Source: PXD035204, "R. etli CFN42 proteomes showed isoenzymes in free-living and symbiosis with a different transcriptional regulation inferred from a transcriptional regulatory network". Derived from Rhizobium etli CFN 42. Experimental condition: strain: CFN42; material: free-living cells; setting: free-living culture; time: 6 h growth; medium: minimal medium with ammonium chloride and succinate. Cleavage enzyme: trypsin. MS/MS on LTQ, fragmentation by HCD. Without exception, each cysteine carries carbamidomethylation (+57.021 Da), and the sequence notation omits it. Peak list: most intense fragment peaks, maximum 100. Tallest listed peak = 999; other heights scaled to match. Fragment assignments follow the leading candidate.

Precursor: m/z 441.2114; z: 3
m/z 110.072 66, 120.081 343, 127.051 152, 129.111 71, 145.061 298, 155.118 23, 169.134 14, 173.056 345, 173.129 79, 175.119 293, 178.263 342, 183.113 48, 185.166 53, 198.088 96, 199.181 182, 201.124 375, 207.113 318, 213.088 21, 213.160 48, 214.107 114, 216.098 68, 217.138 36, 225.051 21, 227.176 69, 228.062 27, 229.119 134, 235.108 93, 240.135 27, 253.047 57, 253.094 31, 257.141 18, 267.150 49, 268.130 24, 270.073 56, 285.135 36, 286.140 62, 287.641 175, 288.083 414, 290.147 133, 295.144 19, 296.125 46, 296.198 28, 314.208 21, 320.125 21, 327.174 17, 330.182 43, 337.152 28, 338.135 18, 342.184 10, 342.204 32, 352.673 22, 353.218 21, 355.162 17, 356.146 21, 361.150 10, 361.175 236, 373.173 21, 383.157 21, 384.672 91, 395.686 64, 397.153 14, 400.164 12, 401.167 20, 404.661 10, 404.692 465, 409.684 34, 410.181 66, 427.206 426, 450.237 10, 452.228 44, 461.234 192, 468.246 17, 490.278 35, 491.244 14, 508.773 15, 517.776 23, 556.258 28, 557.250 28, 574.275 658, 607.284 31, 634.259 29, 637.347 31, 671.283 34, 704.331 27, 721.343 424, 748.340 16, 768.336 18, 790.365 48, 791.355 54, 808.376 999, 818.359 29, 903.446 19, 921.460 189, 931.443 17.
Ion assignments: immonium H = 110.07 | immonium F = 120.08 | a2 = 145.06 | b2 = 173.06 | internal LS-CO = 173.13 | y1 = 175.12 | internal LS-H2O = 183.11 | internal LL-CO = 199.18 | internal LS = 201.12 | internal SF-CO = 207.11 | y3 2+ = 214.11 | internal LL = 227.18 | internal DL = 229.12 | internal SF = 235.11 | internal HD = 253.09 | internal FH-CO = 257.14 | internal FF-CO = 267.15 | b3-H2O = 270.07 | internal FH = 285.14 | internal GDL = 286.14 | y4 2+ = 287.64 | b3 = 288.08 | y2 = 290.15 | internal FF = 295.14 | internal LLS-H2O = 296.20 | internal LLS = 314.21 | internal DLL = 342.20 | y5 2+ = 361.18 | a4 = 373.17 | b4-H2O = 383.16 | y6-H2O 2+ = 395.69 | internal FHD = 400.16 | b4 = 401.17 | y6 2+ = 404.69 | y3-NH3 = 410.18 | y3 = 427.21 | y7-H2O 2+ = 452.23 | y7 2+ = 461.23 | y8-H2O 2+ = 508.77 | y8 2+ = 517.78 | y4-NH3 = 557.25 | y4 = 574.28 | y5 = 721.34 | y6-H2O = 790.37 | y6-NH3 = 791.36 | y6 = 808.38 | y7-H2O = 903.45 | y7 = 921.46
Rank 1: DGDLLSFFHDR - 99%
Modified residues: none
Precursor mass error: +1.9 ppm
Bond coverage: 9 of 10
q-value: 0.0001
Protein: Glycine--tRNA ligase beta subunit (glyS, Q2KBT5)
Position in protein: 532-542
Organism: Rhizobium etli
Residues the ladder does not order: D1-G2